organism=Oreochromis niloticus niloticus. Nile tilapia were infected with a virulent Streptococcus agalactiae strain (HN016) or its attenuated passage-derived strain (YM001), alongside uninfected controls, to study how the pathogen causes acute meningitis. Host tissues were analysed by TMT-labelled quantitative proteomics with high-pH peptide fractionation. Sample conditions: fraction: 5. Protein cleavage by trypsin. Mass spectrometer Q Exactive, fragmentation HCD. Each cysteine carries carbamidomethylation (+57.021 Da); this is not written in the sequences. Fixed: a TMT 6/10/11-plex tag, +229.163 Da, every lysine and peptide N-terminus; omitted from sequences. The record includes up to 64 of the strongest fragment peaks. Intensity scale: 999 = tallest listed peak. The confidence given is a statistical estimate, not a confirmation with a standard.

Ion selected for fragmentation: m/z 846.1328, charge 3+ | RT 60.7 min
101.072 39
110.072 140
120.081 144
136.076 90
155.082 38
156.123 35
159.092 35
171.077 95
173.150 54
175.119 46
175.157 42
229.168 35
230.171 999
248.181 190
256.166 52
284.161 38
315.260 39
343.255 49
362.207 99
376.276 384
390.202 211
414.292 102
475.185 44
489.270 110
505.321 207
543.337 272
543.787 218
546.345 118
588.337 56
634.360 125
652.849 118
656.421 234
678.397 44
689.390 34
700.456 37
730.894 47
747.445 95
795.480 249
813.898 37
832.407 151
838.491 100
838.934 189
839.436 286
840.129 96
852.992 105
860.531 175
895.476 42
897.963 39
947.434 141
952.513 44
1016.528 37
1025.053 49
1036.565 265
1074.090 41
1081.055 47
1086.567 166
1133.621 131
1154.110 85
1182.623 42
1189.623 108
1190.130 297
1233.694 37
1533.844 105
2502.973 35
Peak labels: {"376.28": "y1 +K", "505.32": "y2 +E", "634.36": "y3 +E", "747.45": "y4 +L", "860.53": "y5 +I", "1133.62": "y8 +GTD", "795.48": "y10++ +KV", "852.99": "y11++ +D", "1074.09": "y15++", "390.20": "b1 +C", "489.27": "b2 +V", "588.34": "b3 +V", "832.41": "b5 +ED", "947.43": "b6 +D", "652.85": "b7++ +K", "730.89": "b9++ +VG", "838.93": "b11++ +TD", "895.48": "b12++ +I", "1016.53": "b14++ +LE", "1081.06": "b15++ +E", "362.21": "a1", "840.13": "precursor-H2O+++", "230.17": "cleaved tag", "839.44": "b11++ 13C"}
Top candidate: CVVEDDKVGTDILEEK [secure]
Elemental formula: C101[13C]12H189N22[15N]3O37S
Calculated mass: 2535.3711 Da
Precursor mass error: +2.2 ppm
Explained intensity: 53%
Backbone bonds with an ion: 13 of 15
Source protein: Elongation factor 1-beta (EEF1B2, I3KM89)
Residues: 193-208
Protein's organism: Oreochromis niloticus
Stretches of unproven order: E4-D5, T10-D11